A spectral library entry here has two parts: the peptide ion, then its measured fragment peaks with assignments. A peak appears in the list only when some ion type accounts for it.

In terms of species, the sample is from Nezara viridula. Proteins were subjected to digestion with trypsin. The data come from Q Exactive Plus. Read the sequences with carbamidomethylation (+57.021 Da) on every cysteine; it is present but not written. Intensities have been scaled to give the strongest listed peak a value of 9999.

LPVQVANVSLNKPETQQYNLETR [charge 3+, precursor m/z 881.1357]
(183.149 1483) (a2)
(197.128 765) (internal-PV)
(211.144 2353) (b2)
(228.134 1119) (internal-VQ)
(243.145 1126) (internal-NK)
(276.166 1703) (y2)
(310.212 949) (b3)
(325.186 2988) (internal-PVQ)
(424.255 1467) (internal-PVQV)
(438.271 1955) (b4)
(509.345 807) (a5)
(537.339 1752) (b5)
(632.336 890) (y5)
(689.832 2368) (y11^2)
(753.882 1075) (y12^2)
(795.400 1091) (y6)
(810.900 806) (y13^2)
(821.487 1134) (b8)
(843.442 1337) (y22^3)
(843.774 2309) (y22^3+i)
(867.436 775) (y14^2)
(875.463 1285) (p-17^3)
(890.508 779) (b9-18)
(910.960 2909) (y15^2)
(923.456 1082) (y7)
(960.493 916) (y16^2)
(1017.517 1962) (y17^2)
(1051.515 894) (y8)
(1053.036 5301) (y18^2)
(1102.566 3117) (y19^2)
(1152.563 1709) (y9)
(1158.089 1434) (y20-17^2)
(1166.597 2922) (y20^2)
(1216.137 2046) (y21^2)
(1378.659 9999) (y11)
(1620.794 770) (y13)
Reliability: near certain

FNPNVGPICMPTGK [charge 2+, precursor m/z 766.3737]
(120.081 3689) (imm(F))
(184.108 735) (internal-NP-28)
(186.123 568) (y2-18)
(204.134 964) (y2)
(212.103 6869) (internal-NP)
(245.092 871) (b2-17)
(262.118 2320) (b2)
(311.171 3420) (internal-PNV)
(368.193 911) (internal-PNVG)
(402.234 4126) (y4)
(456.184 832) (b4-17)
(533.274 1120) (y5)
(555.255 695) (b5-17)
(572.280 843) (b5)
(627.304 1261) (y12-17^2)
(635.816 6742) (y12^2)
(693.303 1636) (y6)
(903.441 3903) (y8)
(960.462 9999) (y9)
(1059.528 2871) (y10)
(1173.569 1060) (y11)
(1270.625 2298) (y12)
Reliability: very likely
Competing matches: FNPNVGPLCMPTGK, long shot

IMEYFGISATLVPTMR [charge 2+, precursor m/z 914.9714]
(136.075 507) (imm(Y))
(175.119 889) (y1)
(217.137 2240) (a2)
(245.131 2137) (b2)
(261.091 1103) (internal-ME)
(283.145 360) (internal-YF-28)
(293.114 430) (internal-EY)
(311.139 365) (internal-YF)
(368.159 848) (internal-YFG)
(374.174 2917) (b3)
(424.154 1340) (internal-MEY)
(440.182 983) (internal-EYF)
(487.237 468) (y4-17)
(504.260 9242) (y4)
(509.240 513) (a4)
(537.240 335) (b4)
(603.329 2496) (y5)
(716.414 1311) (y6)
(741.327 1118) (b6)
(817.455 2400) (y7)
(854.414 323) (b7)
(888.497 2856) (y8)
(975.527 9999) (y9)
(1088.609 1673) (y10)
(1145.634 8241) (y11)
(1292.700 3615) (y12)
(1455.757 1590) (y13)
(1584.809 1378) (y14)
Reliability: near certain

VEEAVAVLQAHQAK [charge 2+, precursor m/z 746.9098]
(147.113 350) (y1)
(171.113 337) (internal-AV)
(201.087 771) (internal-EA)
(201.123 2352) (a2)
(218.149 724) (y2)
(229.118 5771) (b2)
(259.093 427) (internal-EE)
(300.155 970) (internal-EAV)
(312.120 319) (internal-EEA-18)
(330.128 1525) (internal-EEA)
(341.217 381) (internal-VLQ)
(346.208 766) (y3)
(358.161 3108) (b3)
(401.205 384) (a4)
(411.185 479) (b4-18)
(429.198 5580) (b4)
(483.267 2373) (y4)
(528.266 1285) (b5)
(532.813 353) (y10^2)
(554.301 1908) (y5)
(571.306 403) (a6)
(599.304 2468) (b6)
(632.853 1072) (y12^2)
(665.335 708) (y6-17)
(682.364 1763) (y6)
(698.374 1267) (b7)
(795.445 6176) (y7)
(894.516 4060) (y8)
(965.551 9999) (y9)
(1064.613 3437) (y10)
(1135.655 1854) (y11)
(1264.697 1328) (y12)
Reliability: near certain

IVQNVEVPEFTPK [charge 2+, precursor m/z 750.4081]
(129.102 526) (y1-18)
(147.113 566) (y1)
(185.164 4035) (a2)
(213.159 2312) (b2)
(228.133 1100) (internal-VQ)
(243.108 1783) (internal-QN)
(244.165 2680) (y2)
(327.202 465) (y3-18)
(341.218 1639) (b3)
(342.177 1560) (internal-VQN)
(345.212 1219) (y3)
(438.232 776) (b4-17)
(441.244 638) (internal-VQNV)
(455.259 1466) (b4)
(475.217 1594) (internal-PEFT)
(492.278 803) (y4)
(537.303 599) (b5-17)
(554.333 1020) (b5)
(635.326 2890) (y11-18^2)
(718.375 9999) (y6)
(817.444 2856) (y7)
(928.469 968) (y8-18)
(946.485 6908) (y8)
(1045.555 2203) (y9)
(1159.596 3733) (y10)
(1270.632 1043) (y11-17)
(1287.654 1005) (y11)
Reliability: near certain

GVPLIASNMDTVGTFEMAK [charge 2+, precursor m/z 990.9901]
(147.112 630) (y1)
(183.149 5956) (internal-PL-28)
(211.144 9828) (internal-PL)
(218.149 973) (y2)
(254.149 3618) (b3)
(324.226 4426) (internal-PLI)
(339.239 795) (a4)
(349.189 1979) (y3)
(367.233 3374) (b4)
(395.264 2558) (internal-PLIA)
(478.230 908) (y4)
(480.315 2256) (b5)
(482.296 729) (internal-PLIAS)
(523.357 607) (a6)
(551.352 751) (b6)
(625.300 2942) (y5)
(783.371 6215) (y7)
(882.436 843) (y8)
(904.429 612) (y17-17^2)
(904.932 938) (y17-17^2+i)
(912.940 4314) (y17^2)
(983.483 2221) (y9)
(1098.514 3508) (y10)
(1229.552 3532) (y11)
(1343.600 2397) (y12)
(1430.625 6210) (y13)
(1501.662 9999) (y14)
(1614.750 3061) (y15)
Reliability: near certain